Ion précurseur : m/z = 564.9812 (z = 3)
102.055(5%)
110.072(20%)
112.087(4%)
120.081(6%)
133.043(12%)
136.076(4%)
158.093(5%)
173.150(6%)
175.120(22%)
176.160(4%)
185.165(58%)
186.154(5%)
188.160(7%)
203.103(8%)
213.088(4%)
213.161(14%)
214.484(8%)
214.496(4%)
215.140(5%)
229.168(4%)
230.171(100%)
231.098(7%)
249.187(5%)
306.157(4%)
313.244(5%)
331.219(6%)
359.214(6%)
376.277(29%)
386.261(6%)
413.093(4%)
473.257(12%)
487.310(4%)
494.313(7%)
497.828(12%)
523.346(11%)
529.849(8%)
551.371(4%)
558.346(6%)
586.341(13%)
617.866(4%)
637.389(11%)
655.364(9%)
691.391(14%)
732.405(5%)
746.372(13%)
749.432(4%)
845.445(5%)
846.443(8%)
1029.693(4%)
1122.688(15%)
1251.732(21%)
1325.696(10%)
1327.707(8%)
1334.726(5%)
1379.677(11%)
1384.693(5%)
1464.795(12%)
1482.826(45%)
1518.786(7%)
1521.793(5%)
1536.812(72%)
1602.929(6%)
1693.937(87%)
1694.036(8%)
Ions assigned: Imm-E (102.055); Imm-R-NH3 (112.087); Imm-C(cam) (133.043); y1-NH3+ (158.093); y1+ (175.120); intact tag (230.171); a1+ (331.219); b1+ (359.214); b2+ (473.257); a3+ (558.346); b3+ (586.341); y4-NH3+ (732.405); b4+ (746.372); y4+ (749.432); b5+ (845.445); y9+ (1334.726)
Top hit: (tmt)-ENLC(cam)VVC(cam)GK(tmt)R 0.90
Modified residues: a TMT 6/10/11-plex tag on the N-terminus, carbamidomethylation on C4, carbamidomethylation on C7 and a TMT 6/10/11-plex tag on K9; Elemental formula: C65[13C]8H127N19[15N]2O20S2; Error: +0.1 ppm; Bond coverage: 7 of 9; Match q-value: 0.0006; Protein's organism: Homo sapiens; Measured neutral mass: 1691.922 Da; Order not fixed by the main ion series: C7-K9

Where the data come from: The sample is from Homo sapiens. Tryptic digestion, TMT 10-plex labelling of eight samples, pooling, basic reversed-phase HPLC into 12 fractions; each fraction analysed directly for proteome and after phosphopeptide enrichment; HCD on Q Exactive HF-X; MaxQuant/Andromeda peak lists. Experimental condition: strain: iPSC line with NKX2-1 GFP and SFTPC tdTomato reporters; material: iPSC-derived alveolar epithelial type 2 cells; genotype: doxycycline-inducible KRAS G12D in AAVS1; extract: whole proteome; tmt mix: doxycycline vs vehicle. Enzymatic digestion was performed using trypsin. Instrument: Q Exactive HF-X. Peaks come from MaxQuant's processed lists, in which most multiply charged fragments are given as 1+.